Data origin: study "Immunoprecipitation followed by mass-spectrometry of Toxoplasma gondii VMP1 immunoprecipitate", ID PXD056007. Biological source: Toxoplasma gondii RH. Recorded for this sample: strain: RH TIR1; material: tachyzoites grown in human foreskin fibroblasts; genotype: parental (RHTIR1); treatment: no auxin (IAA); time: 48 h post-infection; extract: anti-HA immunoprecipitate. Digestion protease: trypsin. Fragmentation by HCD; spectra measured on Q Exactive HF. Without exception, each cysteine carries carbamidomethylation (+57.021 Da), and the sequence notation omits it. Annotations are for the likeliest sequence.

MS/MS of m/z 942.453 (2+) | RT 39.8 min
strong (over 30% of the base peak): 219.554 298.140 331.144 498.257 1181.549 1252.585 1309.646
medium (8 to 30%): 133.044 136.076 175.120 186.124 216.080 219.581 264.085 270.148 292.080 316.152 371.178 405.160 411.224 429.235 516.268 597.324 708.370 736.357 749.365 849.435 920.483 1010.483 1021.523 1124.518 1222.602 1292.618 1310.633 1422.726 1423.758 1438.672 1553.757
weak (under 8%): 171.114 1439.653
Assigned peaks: 175.120 is y1 +R, 736.357 is y6, 849.435 is y7 +I, 920.483 is y8 +A, 1021.523 is y9 +T, 1222.602 is y11 +NS, 1309.646 is y12 +S, 1422.726 is y13 +I, 1553.757 is y14 +M, 171.114 is b2 +AV, 331.144 is b3 +C, 1292.618 is y12-NH3, 405.160 is internal-CMI, 133.044 is imm(C(cam))
Ranked matches: {"AVCMISNSTAIAEVFS(+27.99)R": 0.80}